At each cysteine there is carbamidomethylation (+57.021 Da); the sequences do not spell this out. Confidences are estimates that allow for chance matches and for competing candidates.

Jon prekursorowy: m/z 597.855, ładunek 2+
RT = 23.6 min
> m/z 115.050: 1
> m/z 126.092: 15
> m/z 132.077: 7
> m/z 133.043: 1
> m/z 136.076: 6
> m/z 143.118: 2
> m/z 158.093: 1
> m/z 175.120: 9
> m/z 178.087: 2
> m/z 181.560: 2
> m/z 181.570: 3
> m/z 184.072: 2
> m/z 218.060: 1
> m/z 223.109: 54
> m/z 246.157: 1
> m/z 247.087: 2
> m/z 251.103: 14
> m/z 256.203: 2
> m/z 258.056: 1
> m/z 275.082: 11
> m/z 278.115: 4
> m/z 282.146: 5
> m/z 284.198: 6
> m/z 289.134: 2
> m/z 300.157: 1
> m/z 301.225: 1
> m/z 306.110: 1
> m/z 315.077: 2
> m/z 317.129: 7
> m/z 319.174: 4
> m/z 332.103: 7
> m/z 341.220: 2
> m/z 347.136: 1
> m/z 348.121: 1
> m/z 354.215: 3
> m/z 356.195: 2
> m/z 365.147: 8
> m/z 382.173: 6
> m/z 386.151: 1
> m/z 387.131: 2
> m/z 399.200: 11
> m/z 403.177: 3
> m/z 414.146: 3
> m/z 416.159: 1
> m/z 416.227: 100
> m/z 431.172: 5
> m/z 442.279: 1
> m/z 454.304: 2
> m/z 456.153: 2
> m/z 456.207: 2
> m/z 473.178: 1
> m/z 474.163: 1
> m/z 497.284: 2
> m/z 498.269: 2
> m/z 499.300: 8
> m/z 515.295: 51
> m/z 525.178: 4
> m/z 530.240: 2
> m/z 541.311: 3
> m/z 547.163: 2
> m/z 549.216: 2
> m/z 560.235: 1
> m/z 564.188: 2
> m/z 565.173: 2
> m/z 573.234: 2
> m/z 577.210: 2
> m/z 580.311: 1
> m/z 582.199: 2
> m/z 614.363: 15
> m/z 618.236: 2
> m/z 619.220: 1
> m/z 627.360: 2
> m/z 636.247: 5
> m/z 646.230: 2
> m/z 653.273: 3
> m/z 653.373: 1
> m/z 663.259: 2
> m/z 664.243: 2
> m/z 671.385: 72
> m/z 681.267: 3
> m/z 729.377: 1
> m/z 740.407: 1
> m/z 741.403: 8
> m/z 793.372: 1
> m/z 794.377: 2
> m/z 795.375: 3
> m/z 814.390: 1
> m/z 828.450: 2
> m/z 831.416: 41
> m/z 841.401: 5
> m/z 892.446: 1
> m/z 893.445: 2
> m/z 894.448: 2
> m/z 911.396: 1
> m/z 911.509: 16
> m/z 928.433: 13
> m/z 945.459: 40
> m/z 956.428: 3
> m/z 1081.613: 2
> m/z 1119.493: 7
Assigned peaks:
m/z 175.12: y1 +R
m/z 499.30: y4 +PNI
m/z 627.36: y5 +Q
m/z 741.40: y6 +N
m/z 911.51: y7 +K(ac)
m/z 1081.61: y8 +K(ac)
m/z 541.31: y8++
m/z 284.20: b2 +IK(ac)
m/z 454.30: b3 +K(ac)
m/z 158.09: y1-NH3
m/z 256.20: a2
m/z 126.09: K(ac)-NH3 immonium
m/z 143.12: K(ac) immonium
Call: IK(ac)K(ac)NQPNIR [40%]
Measured neutral mass: 1193.695 Da

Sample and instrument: The origin of the sample is Saccharomyces cerevisiae. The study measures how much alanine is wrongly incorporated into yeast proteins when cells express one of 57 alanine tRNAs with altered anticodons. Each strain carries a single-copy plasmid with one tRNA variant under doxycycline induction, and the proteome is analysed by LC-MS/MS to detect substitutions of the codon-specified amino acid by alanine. Protease for the digest: trypsin. Instrument and fragmentation method: Orbitrap Eclipse, HCD.